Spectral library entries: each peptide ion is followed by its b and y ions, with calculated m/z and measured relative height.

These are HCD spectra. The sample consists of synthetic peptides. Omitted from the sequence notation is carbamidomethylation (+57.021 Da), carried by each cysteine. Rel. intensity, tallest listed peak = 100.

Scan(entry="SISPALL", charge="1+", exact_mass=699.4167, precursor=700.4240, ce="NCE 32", msms={201.123: (15, "b(2)"), 245.186: (35, "y(2)"), 288.155: (15, "b(3)"), 316.223: (5, "y(3)"), 385.208: (7, "b(4)"), 413.276: (100, "y(4)"), 456.245: (25, "b(5)"), 500.308: (25, "y(5)"), 569.329: (8, "b(6)")})

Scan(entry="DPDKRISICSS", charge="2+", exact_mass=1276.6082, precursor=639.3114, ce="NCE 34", msms={106.050: (11, "y(1)"), 193.082: (29, "y(2)"), 213.087: (14, "b(2)"), 306.659: (1, "b(5)^2"), 328.114: (11, "b(3)"), 353.113: (37, "y(3)"), 363.201: (2, "b(6)^2"), 406.717: (5, "b(7)^2"), 456.209: (2, "b(4)"), 463.259: (7, "b(8)^2"), 466.197: (3, "y(4)"), 475.758: (24, "y(8)^2"), 533.271: (7, "y(9)^2"), 543.274: (13, "b(9)^2"), 581.798: (100, "y(10)^2"), 586.790: (8, "b(10)^2"), 612.310: (6, "b(5)"), 666.313: (2, "y(6)"), 725.394: (4, "b(6)"), 812.426: (7, "b(7)"), 822.414: (9, "y(7)"), 925.510: (12, "b(8)"), 950.509: (11, "y(8)"), 1065.536: (10, "y(9)"), 1085.541: (2, "b(9)")})

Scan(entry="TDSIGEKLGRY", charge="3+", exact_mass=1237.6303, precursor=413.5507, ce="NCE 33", msms={182.081: (4, "y(1)"), 217.082: (21, "b(2)"), 304.114: (3, "b(3)"), 318.695: (10, "y(5)^2"), 338.182: (2, "y(2)"), 383.216: (2, "y(6)^2"), 395.204: (40, "y(3)"), 411.727: (36, "y(7)^2"), 468.269: (17, "y(8)^2"), 508.288: (56, "y(4)"), 511.785: (31, "y(9)^2"), 569.299: (28, "y(10)^2"), 636.383: (38, "y(5)"), 765.425: (12, "y(6)"), 822.447: (100, "y(7)"), 935.531: (5, "y(8)")})

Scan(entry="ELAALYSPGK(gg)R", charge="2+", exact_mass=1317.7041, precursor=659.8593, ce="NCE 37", msms={175.119: (12, "y(1)"), 243.134: (28, "b(2)"), 314.171: (29, "b(3)"), 329.685: (1, "y(5)^2"), 385.208: (15, "b(4)"), 417.257: (1, "y(2)"), 474.278: (3, "y(3)"), 498.292: (2, "b(5)"), 571.331: (53, "y(4)"), 658.363: (67, "y(5)"), 821.426: (100, "y(6)"), 934.510: (45, "y(7)"), 1005.548: (30, "y(8)"), 1076.585: (24, "y(9)")})

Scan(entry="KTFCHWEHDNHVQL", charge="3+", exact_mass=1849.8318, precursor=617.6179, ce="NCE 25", msms={132.102: (12, "y(1)"), 230.150: (4, "b(2)"), 260.160: (55, "y(2)"), 359.229: (10, "y(3)"), 430.697: (6, "b(6)^2"), 431.712: (10, "y(7)^2"), 495.219: (14, "b(7)^2"), 496.233: (4, "y(8)^2"), 537.249: (10, "b(4)"), 563.748: (8, "b(8)^2"), 589.273: (12, "y(9)^2"), 610.331: (10, "y(5)"), 621.261: (16, "b(9)^2"), 657.802: (6, "y(10)^2"), 674.308: (12, "b(5)"), 678.283: (6, "b(10)^2"), 725.358: (4, "y(6)"), 737.818: (14, "y(11)^2"), 746.812: (69, "b(11)^2"), 796.347: (100, "b(12)^2"), 811.352: (20, "y(12)^2"), 860.387: (14, "b(6)"), 861.876: (51, "y(13)^2"), 989.430: (4, "b(7)"), 991.459: (4, "y(8)")})

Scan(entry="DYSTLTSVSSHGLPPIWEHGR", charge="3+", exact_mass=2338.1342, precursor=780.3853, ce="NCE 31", msms={175.119: (4, "y(1)"), 232.140: (5, "y(2)"), 279.098: (27, "b(2)"), 342.664: (2, "y(5)^2"), 366.130: (6, "b(3)"), 369.199: (13, "y(3)"), 447.733: (9, "y(7)^2"), 467.177: (1, "b(4)"), 496.259: (45, "y(8)^2"), 498.242: (8, "y(4)"), 580.261: (2, "b(5)"), 649.841: (6, "y(11)^2"), 684.321: (16, "y(5)"), 693.357: (2, "y(12)^2"), 736.873: (5, "y(13)^2"), 786.408: (3, "y(14)^2"), 797.405: (5, "y(6)"), 829.924: (10, "y(15)^2"), 880.447: (27, "y(16)^2"), 894.458: (21, "y(7)"), 921.457: (2, "b(17)^2"), 936.989: (13, "y(17)^2"), 987.513: (10, "y(18)^2"), 991.511: (100, "y(8)"), 1031.029: (25, "y(19)^2"), 1104.595: (5, "y(9)"), 1161.616: (22, "y(10)"), 1235.554: (3, "b(12)"), 1298.675: (7, "y(11)"), 1348.638: (6, "b(13)"), 1385.707: (3, "y(12)"), 1472.739: (6, "y(13)")})

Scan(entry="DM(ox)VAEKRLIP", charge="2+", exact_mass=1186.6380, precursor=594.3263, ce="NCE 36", msms={116.071: (55, "y(1)"), 229.155: (4, "y(2)"), 263.070: (100, "b(2)"), 342.239: (3, "y(3)"), 362.138: (22, "b(3)"), 413.761: (5, "y(7)^2"), 423.711: (16, "b(7)^2"), 433.175: (5, "b(4)"), 463.295: (8, "y(8)^2"), 480.253: (11, "b(8)^2"), 498.340: (6, "y(4)"), 536.795: (12, "b(9)^2"), 626.435: (30, "y(5)"), 755.477: (32, "y(6)"), 826.515: (83, "y(7)"), 846.414: (3, "b(7)"), 925.583: (48, "y(8)"), 959.498: (5, "b(8)"), 1072.582: (6, "b(9)")})

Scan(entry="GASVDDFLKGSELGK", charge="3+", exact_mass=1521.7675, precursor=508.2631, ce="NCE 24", msms={129.066: (19, "b(2)"), 147.113: (1, "y(1)"), 159.113: (8, "y(3)^2"), 204.134: (3, "y(2)"), 216.098: (5, "b(3)"), 317.218: (2, "y(3)"), 359.708: (2, "y(7)^2"), 489.785: (5, "y(9)^2"), 547.298: (6, "y(10)^2"), 590.314: (5, "y(6)"), 604.812: (54, "y(11)^2"), 654.346: (24, "y(12)^2"), 697.862: (100, "y(13)^2"), 718.409: (2, "y(7)")})

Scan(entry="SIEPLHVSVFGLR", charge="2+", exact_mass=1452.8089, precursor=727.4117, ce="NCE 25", msms={175.119: (3, "y(1)"), 201.123: (16, "b(2)"), 330.166: (7, "b(3)"), 427.219: (3, "b(4)"), 457.764: (15, "y(8)^2"), 492.293: (5, "y(4)"), 514.306: (1, "y(9)^2"), 540.303: (2, "b(5)"), 562.832: (100, "y(10)^2"), 591.361: (2, "y(5)"), 627.354: (28, "y(11)^2"), 677.362: (6, "b(6)"), 678.393: (21, "y(6)"), 683.896: (2, "y(12)^2"), 776.430: (7, "b(7)"), 777.462: (17, "y(7)"), 914.521: (18, "y(8)"), 1027.605: (4, "y(9)"), 1124.657: (25, "y(10)"), 1253.700: (7, "y(11)")})

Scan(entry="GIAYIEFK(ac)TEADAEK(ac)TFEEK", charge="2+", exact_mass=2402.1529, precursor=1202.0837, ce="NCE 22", msms={276.155: (17, "y(2)"), 405.213: (63, "b(4)"), 518.297: (12, "b(5)"), 552.266: (20, "y(4)"), 647.340: (21, "b(6)"), 653.314: (52, "y(5)"), 794.408: (42, "b(7)"), 823.420: (40, "y(6)"), 952.462: (12, "y(7)"), 964.514: (60, "b(8)"), 1023.499: (16, "y(8)"), 1065.562: (40, "b(9)"), 1138.526: (47, "y(9)"), 1194.604: (29, "b(10)"), 1209.563: (69, "y(10)"), 1265.641: (16, "b(11)"), 1338.606: (63, "y(11)"), 1380.668: (12, "b(12)"), 1439.654: (100, "y(12)"), 1609.759: (36, "y(13)"), 1756.828: (36, "y(14)")})

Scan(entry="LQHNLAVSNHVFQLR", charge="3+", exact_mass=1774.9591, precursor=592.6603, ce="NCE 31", msms={175.119: (23, "y(1)"), 242.150: (34, "b(2)"), 288.203: (7, "y(2)"), 379.209: (21, "b(3)"), 400.232: (29, "y(6)^2"), 416.262: (13, "y(3)"), 457.254: (5, "y(7)^2"), 493.252: (9, "b(4)"), 500.770: (16, "y(8)^2"), 550.304: (13, "y(9)^2"), 557.791: (12, "b(10)^2"), 563.330: (100, "y(4)"), 585.823: (26, "y(10)^2"), 606.336: (9, "b(5)"), 607.325: (8, "b(11)^2"), 642.365: (22, "y(11)^2"), 662.398: (69, "y(5)"), 677.373: (12, "b(6)"), 699.386: (42, "y(12)^2"), 767.916: (77, "y(13)^2"), 776.441: (9, "b(7)"), 799.457: (22, "y(6)"), 801.431: (3, "b(14)^2"), 913.500: (11, "y(7)"), 977.516: (11, "b(9)"), 1000.532: (37, "y(8)"), 1099.601: (15, "y(9)"), 1170.638: (18, "y(10)"), 1283.722: (10, "y(11)")})

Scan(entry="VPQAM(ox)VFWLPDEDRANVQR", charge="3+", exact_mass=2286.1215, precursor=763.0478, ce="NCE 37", msms={175.119: (58, "y(1)"), 197.128: (18, "b(2)"), 303.178: (10, "y(2)"), 325.187: (11, "b(3)"), 372.217: (56, "y(6)^2"), 396.224: (13, "b(4)"), 402.246: (5, "y(3)"), 429.731: (27, "y(7)^2"), 494.252: (83, "y(8)^2"), 516.289: (11, "y(4)"), 543.260: (23, "b(5)"), 551.765: (5, "y(9)^2"), 587.326: (32, "y(5)"), 600.292: (72, "y(10)^2"), 642.328: (4, "b(6)"), 656.834: (46, "y(11)^2"), 743.427: (23, "y(6)"), 749.873: (61, "y(12)^2"), 789.396: (3, "b(7)"), 823.408: (100, "y(13)^2"), 858.454: (4, "y(7)"), 872.942: (44, "y(14)^2"), 886.427: (2, "b(15)^2"), 943.449: (2, "b(16)^2"), 946.460: (6, "y(15)^2"), 981.978: (11, "y(16)^2"), 987.497: (9, "y(8)"), 1046.007: (5, "y(17)^2"), 1199.576: (12, "y(10)"), 1312.660: (4, "y(11)"), 1498.740: (3, "y(12)")})

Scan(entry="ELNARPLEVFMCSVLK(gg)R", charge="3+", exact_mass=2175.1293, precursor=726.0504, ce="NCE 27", msms={175.119: (27, "y(1)"), 417.257: (20, "y(2)"), 438.740: (26, "y(6)^2"), 462.251: (15, "b(8)^2"), 504.260: (16, "y(7)^2"), 511.785: (42, "b(9)^2"), 530.341: (41, "y(3)"), 577.794: (19, "y(8)^2"), 585.319: (32, "b(10)^2"), 627.328: (8, "y(9)^2"), 629.409: (28, "y(4)"), 650.840: (14, "b(11)^2"), 716.441: (90, "y(5)"), 774.371: (11, "b(13)^2"), 874.969: (9, "y(13)^2"), 876.472: (100, "y(6)"), 910.487: (10, "y(14)^2"), 923.495: (32, "b(8)"), 967.509: (24, "y(15)^2"), 1007.513: (72, "y(7)"), 1022.563: (81, "b(9)"), 1154.581: (28, "y(8)"), 1169.631: (46, "b(10)"), 1300.672: (22, "b(11)")})